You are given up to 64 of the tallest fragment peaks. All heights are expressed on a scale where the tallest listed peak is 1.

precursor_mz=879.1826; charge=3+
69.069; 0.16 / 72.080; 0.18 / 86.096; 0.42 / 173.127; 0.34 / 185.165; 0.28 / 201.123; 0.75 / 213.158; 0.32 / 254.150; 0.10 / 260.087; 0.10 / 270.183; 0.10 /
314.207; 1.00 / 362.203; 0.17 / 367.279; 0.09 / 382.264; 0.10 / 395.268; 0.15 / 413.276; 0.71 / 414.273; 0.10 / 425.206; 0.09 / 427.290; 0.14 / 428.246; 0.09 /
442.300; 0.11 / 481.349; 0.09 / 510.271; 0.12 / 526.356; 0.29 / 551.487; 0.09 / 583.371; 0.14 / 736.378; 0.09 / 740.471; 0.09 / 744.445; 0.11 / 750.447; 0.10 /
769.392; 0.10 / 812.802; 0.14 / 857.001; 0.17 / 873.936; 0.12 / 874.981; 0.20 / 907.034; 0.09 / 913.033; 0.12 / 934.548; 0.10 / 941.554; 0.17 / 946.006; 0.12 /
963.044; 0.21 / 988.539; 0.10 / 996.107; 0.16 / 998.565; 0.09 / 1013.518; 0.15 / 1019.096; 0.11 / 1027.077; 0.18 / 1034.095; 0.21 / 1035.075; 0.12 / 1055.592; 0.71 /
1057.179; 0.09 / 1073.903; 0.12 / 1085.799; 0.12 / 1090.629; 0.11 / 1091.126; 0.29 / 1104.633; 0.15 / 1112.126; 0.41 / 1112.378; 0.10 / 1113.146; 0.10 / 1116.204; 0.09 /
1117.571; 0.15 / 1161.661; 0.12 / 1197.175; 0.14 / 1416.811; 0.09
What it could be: {"SILVLGGAGGVGTLVIQLAKHVFGASK(carb)": 0.15, "SILVLGGAGGVGTLVIQLAK(carb)HVFGASK": 0.15}
The doubt is over which residue is modified.
Fragment ions (top candidate):
934.548 → y18++
963.044 → y19++
998.565 → y20++
1027.077 → y21++
1055.592 → y22++
1112.126 → y23++
1161.661 → y24++
201.123 → b2
314.207 → b3
413.276 → b4
526.356 → b5
583.371 → b6
395.268 → b4-H2O
750.447 → b9-H2O
173.127 → a2
185.165 → int(LV-CO)
213.158 → int(LV)
427.290 → int(TLVI)
72.080 → immonium V
86.096 → immonium L/I

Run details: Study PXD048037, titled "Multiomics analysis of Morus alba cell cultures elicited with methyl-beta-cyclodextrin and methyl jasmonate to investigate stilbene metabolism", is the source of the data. Derived from Morus alba. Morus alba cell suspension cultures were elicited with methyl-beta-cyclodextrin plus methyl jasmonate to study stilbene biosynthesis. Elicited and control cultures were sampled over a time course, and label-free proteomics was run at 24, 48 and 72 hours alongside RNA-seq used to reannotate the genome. Sample details: material: suspension culture cells; extract: total protein, phenol extraction, tryptic digest. Protein cleavage by trypsin. Spectra from 6550 iFunnel Q-TOF LC/MS, fragmentation method CID.